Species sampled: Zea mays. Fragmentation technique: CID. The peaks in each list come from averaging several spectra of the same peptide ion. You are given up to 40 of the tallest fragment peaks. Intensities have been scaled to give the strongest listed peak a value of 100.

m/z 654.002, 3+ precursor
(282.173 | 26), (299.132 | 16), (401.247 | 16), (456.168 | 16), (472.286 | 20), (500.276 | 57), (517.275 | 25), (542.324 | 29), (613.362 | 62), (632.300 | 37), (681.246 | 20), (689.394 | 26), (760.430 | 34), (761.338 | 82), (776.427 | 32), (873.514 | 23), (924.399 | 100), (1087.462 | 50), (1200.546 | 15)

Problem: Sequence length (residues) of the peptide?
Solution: It contains 16 residues.

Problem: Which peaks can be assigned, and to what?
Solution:
| m/z | ion |
|---|---|
| 517.275 | y4 |
| 632.300 | y5 +D |
| 761.338 | y6 +E |
| 924.399 | y7 +Y |
| 1087.462 | y8 +Y |
| 1200.546 | y9 +L |
| 542.324 | b5 |
| 689.394 | b6 +F |
| 760.430 | b7 +A |
| 873.514 | b8 +L |
| 282.173 | internal-PAL |
| 456.168 | internal-YYE |
| 500.276 | internal-PALFA |
| 613.362 | internal-PALFAL |

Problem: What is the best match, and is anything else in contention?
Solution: IFPALFALYYEDC[+57.0215]LPK
Reliability: almost certain

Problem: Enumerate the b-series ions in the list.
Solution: b5, b6, b7 and b8.

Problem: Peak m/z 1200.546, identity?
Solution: The peak at m/z 1200.546 is y9: the last 9 residues (LYYEDCLPK), charge 1+.

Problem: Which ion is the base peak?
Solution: You are looking at y7 at m/z 924.399, which corresponds to the last 7 residues (YEDCLPK), charge 1+.